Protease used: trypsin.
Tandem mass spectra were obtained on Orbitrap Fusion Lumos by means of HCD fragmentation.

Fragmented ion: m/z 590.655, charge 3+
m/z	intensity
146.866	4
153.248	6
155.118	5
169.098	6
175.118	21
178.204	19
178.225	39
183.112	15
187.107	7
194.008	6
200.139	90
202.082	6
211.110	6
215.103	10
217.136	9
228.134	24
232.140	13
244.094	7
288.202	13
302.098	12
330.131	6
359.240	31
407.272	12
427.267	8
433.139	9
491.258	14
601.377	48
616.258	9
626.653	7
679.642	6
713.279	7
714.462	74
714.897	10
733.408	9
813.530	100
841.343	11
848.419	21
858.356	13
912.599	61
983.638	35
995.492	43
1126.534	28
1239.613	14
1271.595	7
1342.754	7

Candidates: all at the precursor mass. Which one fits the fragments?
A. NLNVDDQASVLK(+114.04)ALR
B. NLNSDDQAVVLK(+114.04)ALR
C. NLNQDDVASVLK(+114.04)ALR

Choice B (NLNSDDQAVVLK(+114.04)ALR).

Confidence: firm, 99%
Fragment ions: y6 = 813.530, a2 = 200.139, y5 = 714.462, y7 = 912.599, y4 = 601.377, y8 = 983.638, y3 = 359.240, b2 = 228.134, y1 = 175.118, y2 = 288.202, b8 = 858.356, y6(2+) = 407.272, b8-NH3 = 841.343, y12(2+) = 714.897, internal LK(+114.04)A = 427.267, internal DQ = 244.094, internal NS = 202.082, b2-NH3 = 211.110